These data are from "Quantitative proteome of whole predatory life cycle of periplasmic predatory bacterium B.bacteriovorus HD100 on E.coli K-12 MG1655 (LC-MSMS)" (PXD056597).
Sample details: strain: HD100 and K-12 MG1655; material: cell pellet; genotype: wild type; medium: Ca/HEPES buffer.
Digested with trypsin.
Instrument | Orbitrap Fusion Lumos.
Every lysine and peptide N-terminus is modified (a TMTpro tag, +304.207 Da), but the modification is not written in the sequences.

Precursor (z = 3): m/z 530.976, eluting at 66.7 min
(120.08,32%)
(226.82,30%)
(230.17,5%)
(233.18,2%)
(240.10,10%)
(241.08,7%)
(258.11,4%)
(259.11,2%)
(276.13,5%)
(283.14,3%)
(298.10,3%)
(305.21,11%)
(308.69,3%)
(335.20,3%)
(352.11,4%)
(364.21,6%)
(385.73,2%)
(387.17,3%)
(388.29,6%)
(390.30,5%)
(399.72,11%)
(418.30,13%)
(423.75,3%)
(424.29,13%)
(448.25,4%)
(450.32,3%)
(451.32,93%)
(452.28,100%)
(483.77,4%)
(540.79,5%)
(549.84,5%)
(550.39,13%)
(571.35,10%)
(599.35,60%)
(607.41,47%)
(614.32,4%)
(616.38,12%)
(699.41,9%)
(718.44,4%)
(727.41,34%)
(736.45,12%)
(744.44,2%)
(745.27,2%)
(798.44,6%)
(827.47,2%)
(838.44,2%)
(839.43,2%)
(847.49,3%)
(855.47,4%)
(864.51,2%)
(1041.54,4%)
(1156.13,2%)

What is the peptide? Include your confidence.
FFQQEGVK
Conf.: confident, 99%

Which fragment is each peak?
120.08 = imm. F | 240.10 = internal QE-H2O | 258.11 = internal QE | 276.13 = internal FQ | 305.21 = whole tag | 423.75 = y5-H2O++ | 424.29 = a1 | 451.32 = y1 | 452.28 = b1 | 550.39 = y2 | 571.35 = a2 | 599.35 = b2 | 607.41 = y3 | 699.41 = a3 | 718.44 = y4-H2O | 727.41 = b3 | 736.45 = y4 | 827.47 = a4 | 838.44 = b4-NH3 | 847.49 = y5-NH3 | 855.47 = b4 | 864.51 = y5 | 1041.54 = b6

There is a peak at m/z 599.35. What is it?
The peak at m/z 599.35 is assigned to b2, which represents the first 2 residues (FF), charge 1+.

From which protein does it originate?
ABC-type organic solvent resistance transport system substrate-bindin protein (Bd3803, Q6MGW6), residues 247 to 254.

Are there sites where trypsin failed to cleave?
None were missed.